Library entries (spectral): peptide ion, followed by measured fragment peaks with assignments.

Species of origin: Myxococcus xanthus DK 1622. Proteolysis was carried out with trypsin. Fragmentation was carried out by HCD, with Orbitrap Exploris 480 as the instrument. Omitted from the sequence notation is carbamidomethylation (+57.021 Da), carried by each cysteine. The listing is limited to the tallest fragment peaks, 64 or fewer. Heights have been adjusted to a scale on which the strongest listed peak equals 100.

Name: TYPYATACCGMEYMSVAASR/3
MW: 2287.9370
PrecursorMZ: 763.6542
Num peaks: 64
257.125 8
261.125 5
262.153 4 y2
265.119 9 b2
267.116 3
311.171 8
329.182 4 int. SVAA
332.160 4 int. PYA
333.190 8 y3
339.165 6
344.157 10 b3-H2O
346.211 6
359.240 6
395.666 4
399.227 4
404.162 3 int. ATAC
404.225 22 y4
433.211 3 int. PYAT
443.224 5
457.241 16
474.266 4
503.294 13 y5
521.273 3
525.236 3 b4
528.316 4
539.281 4
545.306 10
556.310 11
590.326 37 y6
591.814 3
627.343 3
634.799 3
655.840 17
664.846 3
673.260 5
674.348 17
679.836 3
697.328 3 b6
699.851 3
721.368 23 y7
742.384 3
746.265 3
750.355 3 b7-H2O
755.891 7
765.328 6
787.432 19
881.326 5
884.432 22 y8
902.459 31
973.496 100
1013.469 16 y9
1013.936 3
1015.499 3
1072.564 44
1139.587 3
1141.393 6
1142.411 5
1145.456 5
1183.599 7
1200.621 24
1201.534 5 y11
1311.679 3
1405.523 5 b12
1407.544 3
Estimated confidence: 0.99